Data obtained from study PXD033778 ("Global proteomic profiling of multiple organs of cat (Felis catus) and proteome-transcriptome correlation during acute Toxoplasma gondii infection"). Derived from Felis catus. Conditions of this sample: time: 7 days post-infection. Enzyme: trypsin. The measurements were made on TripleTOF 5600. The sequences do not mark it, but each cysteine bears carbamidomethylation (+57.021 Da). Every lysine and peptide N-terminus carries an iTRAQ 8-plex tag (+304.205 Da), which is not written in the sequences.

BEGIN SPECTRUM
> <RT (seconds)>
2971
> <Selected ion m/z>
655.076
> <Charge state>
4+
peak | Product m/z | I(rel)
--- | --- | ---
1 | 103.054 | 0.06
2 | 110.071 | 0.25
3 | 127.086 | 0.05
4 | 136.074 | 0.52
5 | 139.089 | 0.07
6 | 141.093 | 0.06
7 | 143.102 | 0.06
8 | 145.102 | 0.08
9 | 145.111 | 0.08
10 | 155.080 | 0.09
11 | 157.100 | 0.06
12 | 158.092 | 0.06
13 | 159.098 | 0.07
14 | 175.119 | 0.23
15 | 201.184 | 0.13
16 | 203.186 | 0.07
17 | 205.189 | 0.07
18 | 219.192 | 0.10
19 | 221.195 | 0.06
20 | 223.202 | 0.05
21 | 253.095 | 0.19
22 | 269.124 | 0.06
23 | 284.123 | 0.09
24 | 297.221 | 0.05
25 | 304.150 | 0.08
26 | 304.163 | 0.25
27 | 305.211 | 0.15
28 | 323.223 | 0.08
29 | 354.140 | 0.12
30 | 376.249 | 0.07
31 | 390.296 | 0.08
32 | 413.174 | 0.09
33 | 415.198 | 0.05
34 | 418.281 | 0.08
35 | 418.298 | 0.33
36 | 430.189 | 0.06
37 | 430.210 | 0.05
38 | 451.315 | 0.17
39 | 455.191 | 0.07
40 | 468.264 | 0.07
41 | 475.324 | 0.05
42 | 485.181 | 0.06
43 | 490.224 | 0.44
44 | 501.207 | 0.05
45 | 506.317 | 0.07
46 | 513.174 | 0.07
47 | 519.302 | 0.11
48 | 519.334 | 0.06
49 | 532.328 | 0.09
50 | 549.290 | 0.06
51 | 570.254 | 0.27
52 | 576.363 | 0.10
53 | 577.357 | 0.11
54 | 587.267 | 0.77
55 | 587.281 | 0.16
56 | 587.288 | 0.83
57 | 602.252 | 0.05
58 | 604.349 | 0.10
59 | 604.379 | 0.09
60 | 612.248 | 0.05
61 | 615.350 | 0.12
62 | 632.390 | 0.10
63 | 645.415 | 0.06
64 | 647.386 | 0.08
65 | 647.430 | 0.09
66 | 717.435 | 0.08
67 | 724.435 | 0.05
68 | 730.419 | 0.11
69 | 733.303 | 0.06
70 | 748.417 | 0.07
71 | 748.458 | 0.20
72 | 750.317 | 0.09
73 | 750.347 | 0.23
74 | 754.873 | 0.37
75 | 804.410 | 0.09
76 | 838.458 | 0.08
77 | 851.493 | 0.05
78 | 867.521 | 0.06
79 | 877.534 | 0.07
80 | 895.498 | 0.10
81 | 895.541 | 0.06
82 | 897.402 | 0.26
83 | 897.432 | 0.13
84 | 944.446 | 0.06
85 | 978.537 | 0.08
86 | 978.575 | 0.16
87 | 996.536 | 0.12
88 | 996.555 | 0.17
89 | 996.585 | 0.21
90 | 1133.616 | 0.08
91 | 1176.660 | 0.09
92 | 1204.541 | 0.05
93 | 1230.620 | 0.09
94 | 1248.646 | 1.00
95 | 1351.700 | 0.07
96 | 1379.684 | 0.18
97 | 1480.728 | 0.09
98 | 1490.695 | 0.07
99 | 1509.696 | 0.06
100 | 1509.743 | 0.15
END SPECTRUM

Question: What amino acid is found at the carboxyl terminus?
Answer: Arginine, i.e. R.

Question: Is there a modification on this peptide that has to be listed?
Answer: Nope.

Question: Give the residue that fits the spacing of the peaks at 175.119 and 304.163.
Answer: Gap of 129.044 observed, consistent with residue mass 129.043 for glutamate (E).

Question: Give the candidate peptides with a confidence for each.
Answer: LTGATFTHDMEVIFYPGEER (prob. 0.99)

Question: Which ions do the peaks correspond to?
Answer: 110.071 -> H immonium, 127.086 -> int PG-28, 136.074 -> Y immonium, 155.080 -> int PG, 158.092 -> y1-17, 175.119 -> y1, 253.095 -> int HD, 284.123 -> int PGE, 304.163 -> y2, 305.211 -> intact tag, 354.140 -> int THD, 390.296 -> a1, 415.198 -> y3-18, 418.298 -> b1, 485.181 -> int THDM, 490.224 -> y4, 501.207 -> int FTHD, 513.174 -> int HDME, 519.334 -> b2, 570.254 -> y5-17, 576.363 -> b3, 587.281 -> y5, 733.303 -> y6-17, 748.458 -> b5, 750.347 -> y6, 754.873 -> b11^2+, 804.410 -> b12^2+, 897.402 -> y7, 978.575 -> b7-18, 996.555 -> b7, 1133.616 -> b8, 1230.620 -> b9-18, 1248.646 -> b9, 1351.700 -> a10, 1379.684 -> b10

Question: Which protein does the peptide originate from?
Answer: Nidogen 2 (NID2, A0ABI7WFQ2), residues 705 to 724.

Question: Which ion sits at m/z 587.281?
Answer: m/z 587.281 is due to y5, that is, the last 5 residues (PGEER), charge 1+.

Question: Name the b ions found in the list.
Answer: b1, b2, b3, b5, b7, b8, b9, b10, b11 and b12.

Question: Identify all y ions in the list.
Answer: y1, y2, y4, y5, y6 and y7.